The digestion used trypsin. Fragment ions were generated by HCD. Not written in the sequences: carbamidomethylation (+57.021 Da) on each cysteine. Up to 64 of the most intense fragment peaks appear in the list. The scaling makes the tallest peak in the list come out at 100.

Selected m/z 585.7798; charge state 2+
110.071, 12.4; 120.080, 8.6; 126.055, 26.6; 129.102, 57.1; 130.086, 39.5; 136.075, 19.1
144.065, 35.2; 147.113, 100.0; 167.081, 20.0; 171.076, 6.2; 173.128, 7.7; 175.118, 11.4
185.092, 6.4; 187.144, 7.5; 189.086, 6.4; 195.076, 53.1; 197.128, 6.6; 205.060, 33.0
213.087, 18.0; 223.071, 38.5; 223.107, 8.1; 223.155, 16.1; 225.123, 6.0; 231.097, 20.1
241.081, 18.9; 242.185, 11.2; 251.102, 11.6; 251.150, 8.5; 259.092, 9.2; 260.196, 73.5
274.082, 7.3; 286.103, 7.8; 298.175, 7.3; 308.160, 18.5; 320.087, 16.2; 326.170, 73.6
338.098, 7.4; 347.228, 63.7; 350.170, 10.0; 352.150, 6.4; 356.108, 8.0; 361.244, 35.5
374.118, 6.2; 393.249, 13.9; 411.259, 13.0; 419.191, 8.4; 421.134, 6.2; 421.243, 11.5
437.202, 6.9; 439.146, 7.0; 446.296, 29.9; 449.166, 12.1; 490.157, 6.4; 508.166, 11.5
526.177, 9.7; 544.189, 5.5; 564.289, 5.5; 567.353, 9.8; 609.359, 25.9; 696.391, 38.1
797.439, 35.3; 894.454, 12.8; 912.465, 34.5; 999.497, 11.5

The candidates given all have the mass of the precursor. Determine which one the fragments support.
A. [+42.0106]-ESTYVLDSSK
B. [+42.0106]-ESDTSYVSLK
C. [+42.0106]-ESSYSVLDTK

Option B: [+42.0106]-ESDTSYVSLK. b and y ions matched to peaks: 4 for A, 11 for B and 4 for C.

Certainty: 0.99
Fragment annotation: 147.113 y1; 260.196 y2; 347.228 y3; 446.296 y4; 609.359 y5; 696.391 y6; 797.439 y7; 912.465 y8; 999.497 y9; 259.092 b2; 374.118 b3; 129.102 y1-18; 130.086 y1-17; 242.185 y2-18; 894.454 y8-18; 241.081 b2-18; 356.108 b3-18; 544.189 b5-18; 144.065 a1; 231.097 a2; 171.076 internal-TS-18; 189.086 internal-TS; 223.107 internal-SY-28; 251.102 internal-SY; 350.170 internal-SYV; 352.150 internal-TSY; 437.202 internal-SYVS; 136.075 immonium Y